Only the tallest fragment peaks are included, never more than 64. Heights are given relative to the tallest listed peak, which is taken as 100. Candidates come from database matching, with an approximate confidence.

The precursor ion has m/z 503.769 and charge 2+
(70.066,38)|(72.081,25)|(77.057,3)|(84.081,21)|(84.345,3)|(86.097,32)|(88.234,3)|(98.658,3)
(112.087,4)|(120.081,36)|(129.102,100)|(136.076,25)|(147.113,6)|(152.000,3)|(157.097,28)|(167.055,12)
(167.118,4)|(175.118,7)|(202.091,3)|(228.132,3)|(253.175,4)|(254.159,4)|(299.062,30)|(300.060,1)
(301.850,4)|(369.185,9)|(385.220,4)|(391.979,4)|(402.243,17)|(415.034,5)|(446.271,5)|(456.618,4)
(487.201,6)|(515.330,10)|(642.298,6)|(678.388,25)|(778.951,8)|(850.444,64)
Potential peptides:
  GVGDYINLR (0.98)
Modifications: none
Monoisotopic mass: 1005.5243 Da
Explained intensity: 60%
Backbone bonds with an ion: 5 of 8
Neutral mass: 1005.523 Da
Residues whose order the peaks leave open: G1-V2, G3-D4, N7-L8
Labelled peaks:
175.118 y1
402.243 y3
515.330 y4
678.388 y5
850.444 y7
157.097 b2
385.220 y3-NH3
129.102 a2
228.132 int IN
72.081 imm V
86.097 imm L/I
112.087 imm R-NH3
136.076 imm Y

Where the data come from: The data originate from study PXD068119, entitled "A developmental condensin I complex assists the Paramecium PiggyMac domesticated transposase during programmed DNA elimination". organism=Paramecium tetraurelia. Proteins were digested with trypsin. Spectrometer: timsTOF Pro 2.